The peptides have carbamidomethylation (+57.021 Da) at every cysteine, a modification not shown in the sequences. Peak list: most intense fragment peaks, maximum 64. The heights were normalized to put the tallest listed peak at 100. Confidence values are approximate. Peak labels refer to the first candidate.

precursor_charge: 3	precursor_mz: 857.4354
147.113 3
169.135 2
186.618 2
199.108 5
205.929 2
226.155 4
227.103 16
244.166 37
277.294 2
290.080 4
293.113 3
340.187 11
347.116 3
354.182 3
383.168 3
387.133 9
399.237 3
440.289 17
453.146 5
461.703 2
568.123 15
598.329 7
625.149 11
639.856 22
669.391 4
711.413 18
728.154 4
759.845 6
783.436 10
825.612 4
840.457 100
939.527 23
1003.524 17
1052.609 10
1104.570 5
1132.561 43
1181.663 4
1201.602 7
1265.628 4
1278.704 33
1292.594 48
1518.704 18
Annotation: 147.113 [y1], 244.166 [y2], 440.289 [y4], 669.391 [y6], 783.436 [y7], 939.527 [y9], 1052.609 [y10], 1181.663 [y11], 1278.704 [y12], 639.856 [y12++], 399.237 [b3], 598.329 [b6], 711.413 [b7], 840.457 [b8], 1003.524 [b9], 1132.561 [b10], 1292.594 [b11], 1518.704 [b13], 759.845 [b13++], 226.155 [y2-H2O], 1104.570 [a10], 199.108 [internal PE-CO], 227.103 [internal PE], 290.080 [internal EC], 293.113 [internal EY], 340.187 [internal PEL], 387.133 [internal ECP], 453.146 [internal YEC]
Proposed sequence: RIEAAGIEYECPELVGNTQPVPK (0.99)
Modified residues: only the fixed ones
Formula: C112H180N30O37S
Calculated monoisotopic mass: 2569.2846 Da
Precursor error: -0.1 ppm
Cleavages seen: 15 of 22
Source protein: AT5g04600/T32M21_200 (T32M21_200, Q9LZ65)
Taxon: Arabidopsis thaliana
Measured neutral mass: 2569.284 Da
Stretches of unproven order: R1-E3, A4-G6, V15-G16, T18-Q19, P20-V21

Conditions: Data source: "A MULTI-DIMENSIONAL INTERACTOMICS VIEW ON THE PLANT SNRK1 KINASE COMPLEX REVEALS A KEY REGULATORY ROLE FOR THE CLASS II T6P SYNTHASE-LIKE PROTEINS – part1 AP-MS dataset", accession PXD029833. The origin of the sample is Arabidopsis thaliana. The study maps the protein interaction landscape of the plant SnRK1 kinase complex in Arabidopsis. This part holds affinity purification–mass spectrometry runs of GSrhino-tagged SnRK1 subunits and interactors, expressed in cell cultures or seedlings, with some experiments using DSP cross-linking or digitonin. Protease for the digest: trypsin.